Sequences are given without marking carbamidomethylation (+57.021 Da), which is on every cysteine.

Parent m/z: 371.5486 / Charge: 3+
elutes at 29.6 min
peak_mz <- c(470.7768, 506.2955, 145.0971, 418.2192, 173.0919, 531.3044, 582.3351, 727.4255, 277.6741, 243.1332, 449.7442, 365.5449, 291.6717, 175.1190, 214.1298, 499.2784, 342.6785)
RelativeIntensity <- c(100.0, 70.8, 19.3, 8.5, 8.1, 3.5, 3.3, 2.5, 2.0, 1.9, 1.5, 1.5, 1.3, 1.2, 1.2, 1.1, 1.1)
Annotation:
- y1, 175.1190
- y3, 418.2192
- y4, 531.3044
- y6, 727.4255
- y8^2, 470.7768
- y9^2, 506.2955
- b2, 173.0919
- b6, 582.3351
- b6^2, 291.6717
- a2, 145.0971
- precursor-H2O^3, 365.5449
- int(GR), 214.1298
ID: TAGRPVLGWR - secure, 99%
Mods: none; Cleavages seen: 6 of 9; Measured neutral mass: 1111.624 Da

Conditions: Fragment ions were generated by HCD. Sample: chemically synthesised peptides.